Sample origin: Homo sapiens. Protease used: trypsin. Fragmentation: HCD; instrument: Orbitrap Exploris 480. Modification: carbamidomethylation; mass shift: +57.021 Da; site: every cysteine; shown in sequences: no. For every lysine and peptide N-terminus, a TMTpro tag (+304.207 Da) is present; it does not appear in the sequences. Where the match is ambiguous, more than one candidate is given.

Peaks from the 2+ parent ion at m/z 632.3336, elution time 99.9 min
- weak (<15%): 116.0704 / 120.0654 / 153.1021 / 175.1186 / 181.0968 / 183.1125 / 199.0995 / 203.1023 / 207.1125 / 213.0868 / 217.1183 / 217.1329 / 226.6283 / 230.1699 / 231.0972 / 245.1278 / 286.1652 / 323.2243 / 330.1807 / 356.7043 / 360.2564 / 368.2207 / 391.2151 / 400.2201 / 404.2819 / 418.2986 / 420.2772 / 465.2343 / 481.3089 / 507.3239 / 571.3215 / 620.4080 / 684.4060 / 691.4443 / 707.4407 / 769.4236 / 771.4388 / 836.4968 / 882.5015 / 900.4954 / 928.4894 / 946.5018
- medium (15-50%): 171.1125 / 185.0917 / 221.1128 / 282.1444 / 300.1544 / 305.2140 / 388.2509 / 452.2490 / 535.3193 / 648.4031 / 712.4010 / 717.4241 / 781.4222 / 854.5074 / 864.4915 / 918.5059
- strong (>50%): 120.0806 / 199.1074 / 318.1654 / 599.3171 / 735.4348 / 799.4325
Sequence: M(+15.99)FLSFPTT 99%
Modifications: oxidation on M1
Explained intensity: 74%
Bonds covered: 7 of 7
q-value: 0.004
Specificity: one end was not made by the enzyme
Fragment ions: 120.0654 (y1); 120.0806 (immonium F); 171.1125 (int(PT-CO)); 181.0968 (int(PT-H2O)); 199.1074 (int(PT)); 203.1023 (y2-H2O); 217.1329 (int(FP-CO)); 221.1128 (y2); 245.1278 (int(FP)); 300.1544 (y3-H2O); 305.2140 (cleaved tag); 318.1654 (y3); 452.2490 (b1); 465.2343 (y4); 535.3193 (b2-CH4SO); 571.3215 (a2); 599.3171 (b2); 648.4031 (b3-CH4SO); 684.4060 (a3); 712.4010 (b3); 735.4348 (b4-CH4SO); 771.4388 (a4); 781.4222 (b4-H2O); 799.4325 (b4); 882.5015 (b5-CH4SO); 918.5059 (a5); 928.4894 (b5-H2O); 946.5018 (b5)